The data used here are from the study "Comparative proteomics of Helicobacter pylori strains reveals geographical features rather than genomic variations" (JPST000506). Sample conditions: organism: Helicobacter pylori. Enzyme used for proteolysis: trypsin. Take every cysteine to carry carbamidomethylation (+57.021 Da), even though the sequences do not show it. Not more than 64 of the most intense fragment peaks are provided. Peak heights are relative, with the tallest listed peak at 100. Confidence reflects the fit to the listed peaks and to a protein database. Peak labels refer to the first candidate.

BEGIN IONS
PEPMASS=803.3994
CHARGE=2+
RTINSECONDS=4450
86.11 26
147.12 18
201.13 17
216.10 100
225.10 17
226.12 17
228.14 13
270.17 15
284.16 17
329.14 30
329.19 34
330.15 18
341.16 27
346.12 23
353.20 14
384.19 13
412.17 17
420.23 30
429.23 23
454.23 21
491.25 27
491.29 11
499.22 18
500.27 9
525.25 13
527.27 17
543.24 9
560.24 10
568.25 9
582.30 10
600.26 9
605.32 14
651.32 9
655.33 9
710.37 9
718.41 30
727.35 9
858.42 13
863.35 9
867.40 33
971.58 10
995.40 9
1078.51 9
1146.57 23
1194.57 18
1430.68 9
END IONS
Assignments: 216.10 is b2 | 329.19 is b3 | 420.23 is y3 | 718.41 is y6 | 491.25 is y4 | 346.12 is int NAC | 1146.57 is y11 | 147.12 is y1 | 499.22 is b5-H2O | 605.32 is y5
Call: TNIMGASNVINACLK (prob. 99%)
PTMs: only the fixed ones
Precursor mass error: -10.7 ppm
Share of listed intensity explained: 38%
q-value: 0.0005
Protein: UDP-N-acetylglucosamine 4,6-dehydratase (inverting) (pseB, O25511)
Protein positions: 106-120
Species: Helicobacter pylori
Residues whose order the peaks leave open: T1-N2, G5-V9, C13-L14